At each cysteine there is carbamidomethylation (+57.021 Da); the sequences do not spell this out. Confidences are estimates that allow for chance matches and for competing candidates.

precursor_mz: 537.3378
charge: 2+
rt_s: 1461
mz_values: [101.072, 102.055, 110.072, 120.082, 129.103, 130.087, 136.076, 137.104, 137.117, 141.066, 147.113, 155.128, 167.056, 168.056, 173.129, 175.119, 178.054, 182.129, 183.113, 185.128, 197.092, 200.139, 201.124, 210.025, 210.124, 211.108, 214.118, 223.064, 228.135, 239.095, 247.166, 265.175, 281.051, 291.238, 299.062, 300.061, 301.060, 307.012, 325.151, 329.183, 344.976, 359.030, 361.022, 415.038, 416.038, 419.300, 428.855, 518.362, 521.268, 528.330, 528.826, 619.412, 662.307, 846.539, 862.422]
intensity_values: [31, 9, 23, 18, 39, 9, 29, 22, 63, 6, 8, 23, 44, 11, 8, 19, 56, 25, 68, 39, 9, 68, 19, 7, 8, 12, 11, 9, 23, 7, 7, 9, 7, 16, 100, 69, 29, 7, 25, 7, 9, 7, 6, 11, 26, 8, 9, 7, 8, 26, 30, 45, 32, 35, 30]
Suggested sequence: QVNITVQK[+8.0142]K[+8.0142] (confident)
Modifications: a heavy SILAC label on K8 and a heavy SILAC label on K9; Observed mass: 1072.661 Da; Residues whose order the peaks leave open: Q1-V2, N3-I4
Labelled peaks:
y1+ +K[+8.0142] 155.13
y2+ +K[+8.0142] 291.24
y3+ +Q 419.30
y4+ +V 518.36
y5+ +T 619.41
y7+ +NI 846.54
b2+ +QV 228.14
y1-H2O+ 137.12
b2-H2O+ 210.12
b2-NH3+ 211.11
b3-NH3+ 325.15
a1+ 101.07
a2+ 200.14
precursor-H2O++ 528.33
precursor-NH3++ 528.83
internal NIT 329.18

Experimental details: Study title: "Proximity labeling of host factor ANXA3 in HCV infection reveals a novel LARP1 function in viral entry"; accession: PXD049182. SILAC-labeled Huh7.5 cells, biotin labeling, streptavidin pull-down of mixed light/heavy lysates, SDS-PAGE and in-gel trypsin digestion; nanoAcquity C18 60 min gradient, Q Exactive DDA top15 HCD. Sample details: organism: Homo sapiens; hepatitis C virus; strain: Huh7.5; material: cell lysate streptavidin pull-down; extract: biotinylated proteins, streptavidin enrichment, in-gel trypsin digest. Cleavage enzyme: trypsin. Fragmentation was carried out by HCD, with Q Exactive as the instrument.